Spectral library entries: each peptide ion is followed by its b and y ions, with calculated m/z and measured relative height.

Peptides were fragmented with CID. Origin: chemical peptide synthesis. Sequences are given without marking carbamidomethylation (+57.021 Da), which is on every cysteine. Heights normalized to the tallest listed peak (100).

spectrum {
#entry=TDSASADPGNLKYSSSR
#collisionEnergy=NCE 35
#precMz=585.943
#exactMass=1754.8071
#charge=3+
|M/Z|int|annotation|
|:---|:---|:---|
|175.095|1|y3++|
|175.119|1|y1|
|217.082|10|b2|
|262.151|1|y2|
|300.143|1|y5++|
|304.114|3|b3|
|349.183|1|y3|
|364.190|1|y6++|
|375.151|3|b4|
|420.732|1|y7++|
|436.215|2|y4|
|462.183|4|b5|
|477.754|1|y8++|
|506.265|2|y9++|
|533.220|6|b6|
|554.791|55|y10++|
|599.278|2|y5|
|612.304|23|y11++|
|647.823|41|y12++|
|648.247|41|b7|
|691.339|100|y13++|
|726.857|27|y14++|
|727.373|27|y6|
|745.300|1|b8|
|747.839|3|b15++|
|770.374|94|y15++|
|791.355|1|b16++|
|802.321|1|b9|
|827.887|3|y16++|
|840.457|1|y7|
|916.364|1|b10|
|954.500|1|y8|
|1011.522|1|y9|
|1029.448|1|b11|
|1108.575|1|y10|
|1294.639|1|y12|
}

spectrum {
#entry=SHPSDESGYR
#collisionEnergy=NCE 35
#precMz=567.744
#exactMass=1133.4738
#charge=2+
|M/Z|int|annotation|
|:---|:---|:---|
|175.119|1|y1|
|225.098|38|b2|
|322.151|1|b3|
|327.130|1|b6++|
|338.182|1|y2|
|395.204|1|y3|
|399.157|1|b8++|
|407.172|1|y7++|
|409.183|1|b4|
|455.699|10|y8++|
|480.688|1|b9++|
|482.236|4|y4|
|524.210|5|b5|
|524.228|5|y9++|
|611.278|3|y5|
|653.253|1|b6|
|726.305|3|y6|
|740.285|1|b7|
|797.306|1|b8|
|813.337|2|y7|
|910.390|100|y8|
|960.369|1|b9|
}

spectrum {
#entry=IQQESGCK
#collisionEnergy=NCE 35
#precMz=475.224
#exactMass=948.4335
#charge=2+
|M/Z|int|annotation|
|:---|:---|:---|
|147.113|3|y1|
|226.102|2|y4++|
|242.150|47|b2|
|307.143|6|y2|
|364.165|4|y3|
|370.208|1|b3|
|418.682|11|y7++|
|451.197|6|y4|
|499.251|4|b4|
|580.240|15|y5|
|643.305|2|b6|
|708.298|100|y6|
|803.335|3|b7|
|836.357|4|y7|
}

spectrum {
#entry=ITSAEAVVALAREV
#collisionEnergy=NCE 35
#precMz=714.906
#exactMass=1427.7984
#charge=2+
|M/Z|int|annotation|
|:---|:---|:---|
|215.139|1|b2|
|247.129|5|y2|
|302.171|1|b3|
|373.208|1|b4|
|379.232|1|y7++|
|403.230|23|y3|
|464.285|1|y9++|
|474.267|31|y4|
|502.251|2|b5|
|564.325|1|y11++|
|573.288|7|b6|
|587.351|21|y5|
|591.846|33|b12++|
|656.367|100|b13++|
|658.364|29|y13++|
|658.388|29|y6|
|672.356|12|b7|
|757.457|24|y7|
|771.425|14|b8|
|842.462|17|b9|
|856.525|11|y8|
|927.562|9|y9|
|955.546|20|b10|
|1026.583|17|b11|
|1056.605|3|y10|
|1127.642|1|y11|
|1182.684|41|b12|
|1214.674|5|y12|
|1311.727|3|b13|
|1315.722|1|y13|
}

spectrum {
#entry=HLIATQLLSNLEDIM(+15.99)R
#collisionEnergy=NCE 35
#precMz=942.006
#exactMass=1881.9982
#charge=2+
|M/Z|int|annotation|
|:---|:---|:---|
|322.154|7|y2|
|364.234|14|b3|
|435.238|35|y3|
|435.271|35|b4|
|489.293|1|b9++|
|497.237|1|y8++|
|536.319|8|b5|
|546.314|1|b10++|
|550.265|32|y4|
|610.321|1|y10++|
|664.378|29|b6|
|674.350|1|y11++|
|679.308|27|y5|
|724.874|2|y12++|
|724.891|2|b13++|
|760.393|7|y13++|
|777.462|68|b7|
|781.433|1|b14++|
|792.392|26|y6|
|816.935|2|y14++|
|854.951|1|b15++|
|873.477|10|y15++|
|890.546|94|b8|
|906.435|45|y7|
|977.578|32|b9|
|993.467|100|y8|
|1091.621|14|b10|
|1106.551|73|y9|
|1204.705|32|b11|
|1219.635|42|y10|
|1333.747|38|b12|
|1347.694|19|y11|
|1448.741|62|y12|
|1448.774|62|b13|
|1519.778|48|y13|
|1561.858|19|b14|
|1632.863|52|y14|
|1708.894|8|b15|
|1745.947|3|y15|
}

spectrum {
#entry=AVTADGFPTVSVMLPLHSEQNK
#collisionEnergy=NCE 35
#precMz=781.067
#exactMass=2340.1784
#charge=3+
|M/Z|int|annotation|
|:---|:---|:---|
|261.156|1|y2|
|272.160|3|b3|
|343.198|3|b4|
|371.678|1|y6++|
|389.214|1|y3|
|428.220|1|y7++|
|458.225|6|b5|
|476.746|1|y8++|
|515.246|2|b6|
|518.257|1|y4|
|533.288|1|y9++|
|598.808|1|y10++|
|662.314|9|b7|
|691.858|3|y12++|
|741.393|1|y13++|
|742.348|1|y6|
|759.367|1|b8|
|791.917|1|y14++|
|840.443|100|y15++|
|860.415|1|b9|
|912.472|1|b18++|
|913.977|23|y16++|
|942.488|69|y17++|
|952.485|5|y8|
|959.483|1|b10|
|1000.001|95|y18++|
|1035.520|40|y19++|
|1046.515|1|b11|
|1065.569|1|y9|
|1086.044|67|y20++|
|1098.044|1|b21++|
|1196.609|1|y10|
|1276.624|1|b13|
|1295.678|1|y11|
|1382.710|1|y12|
|1389.708|1|b14|
|1481.778|1|y13|
|1679.879|1|y15|
}

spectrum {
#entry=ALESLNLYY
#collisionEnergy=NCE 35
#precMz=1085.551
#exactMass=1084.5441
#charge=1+
|M/Z|int|annotation|
|:---|:---|:---|
|314.171|1|b3|
|345.145|2|y2|
|401.203|1|b4|
|458.229|1|y3|
|514.287|6|b5|
|572.271|5|y4|
|628.330|14|b6|
|685.356|4|y5|
|741.414|90|b7|
|772.388|8|y6|
|901.430|4|y7|
|904.477|100|b8|
|1014.514|1|y8|
}

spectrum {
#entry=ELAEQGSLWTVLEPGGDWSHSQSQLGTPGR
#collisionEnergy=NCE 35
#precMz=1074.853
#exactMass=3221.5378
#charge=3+
|M/Z|int|annotation|
|:---|:---|:---|
|314.171|1|b3|
|329.193|1|y3|
|408.222|1|y8++|
|430.241|1|y4|
|443.214|1|b4|
|472.251|1|y9++|
|487.262|1|y5|
|571.272|1|b5|
|584.297|1|y11++|
|600.346|1|y6|
|627.813|1|y12++|
|628.294|1|b6|
|715.326|1|b7|
|720.853|2|y13++|
|728.405|1|y7|
|806.877|1|y15++|
|815.437|1|y8|
|828.410|3|b8|
|835.388|1|y16++|
|883.914|100|y17++|
|943.496|1|y9|
|948.435|16|y18++|
|1004.977|32|y19++|
|1014.489|5|b9|
|1030.528|2|y10|
|1054.511|13|y20++|
|1105.035|27|y21++|
|1115.537|2|b10|
|1140.532|1|b21++|
|1167.587|1|y11|
|1198.075|41|y22++|
|1214.605|4|b11|
|1254.617|10|y23++|
|1254.619|10|y12|
|1298.133|7|y24++|
|1312.107|1|b24++|
|1326.644|26|y25++|
|1327.689|11|b12|
|1368.649|1|b25++|
|1440.698|2|y13|
|1447.683|2|b27++|
|1456.732|10|b13|
|1490.713|6|y28++|
|1524.720|1|b29++|
|1547.255|1|y29++|
|1553.785|1|b14|
|1555.725|1|y14|
|1610.806|1|b15|
|1612.746|1|y15|
|1766.820|2|y17|
|1782.854|1|b17|
|1895.863|1|y18|
|1968.934|1|b18|
}

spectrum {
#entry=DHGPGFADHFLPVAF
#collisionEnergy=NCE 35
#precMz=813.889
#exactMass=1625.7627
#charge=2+
|M/Z|int|annotation|
|:---|:---|:---|
|237.123|1|y2|
|253.093|3|b2|
|310.115|3|b3|
|336.192|1|y3|
|399.164|1|b8++|
|407.167|1|b4|
|433.245|23|y4|
|464.189|1|b5|
|467.694|1|b9++|
|473.245|1|y8++|
|508.764|1|y9++|
|541.228|3|b10++|
|546.329|4|y5|
|582.298|2|y10++|
|597.770|8|b11++|
|611.257|5|b6|
|646.296|10|b12++|
|659.335|3|y12++|
|682.294|7|b7|
|693.397|2|y6|
|695.831|31|b13++|
|731.349|100|b14++|
|756.375|11|y14++|
|797.321|10|b8|
|830.456|3|y7|
|934.380|6|b9|
|945.483|2|y8|
|1016.520|4|y9|
|1081.449|8|b10|
|1163.588|1|y10|
|1194.533|55|b11|
|1220.610|1|y11|
|1291.585|1|b12|
|1317.663|4|y12|
|1374.684|8|y13|
|1390.654|1|b13|
|1461.691|1|b14|
}

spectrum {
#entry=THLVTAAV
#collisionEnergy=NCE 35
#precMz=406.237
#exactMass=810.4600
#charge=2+
|M/Z|int|annotation|
|:---|:---|:---|
|118.086|8|y1|
|189.123|10|y2|
|226.137|1|b4++|
|239.114|1|b2|
|260.160|2|y3|
|312.179|1|b6++|
|347.698|48|b7++|
|352.198|1|b3|
|361.208|7|y4|
|451.266|8|b4|
|460.277|1|y5|
|552.314|4|b5|
|573.361|1|y6|
|623.351|18|b6|
|694.388|100|b7|
}

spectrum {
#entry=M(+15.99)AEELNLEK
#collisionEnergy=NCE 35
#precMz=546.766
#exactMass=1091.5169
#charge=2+
|M/Z|int|annotation|
|:---|:---|:---|
|219.080|27|b2|
|252.145|1|y4++|
|276.155|14|y2|
|308.687|1|y5++|
|348.122|30|b3|
|373.208|2|y6++|
|389.239|14|y3|
|437.729|2|y7++|
|473.248|1|y8++|
|477.165|16|b4|
|503.282|40|y4|
|590.249|10|b5|
|616.366|33|y5|
|704.292|6|b6|
|745.409|76|y6|
|817.376|14|b7|
|874.452|100|y7|
|945.489|17|y8|
|946.419|16|b8|
}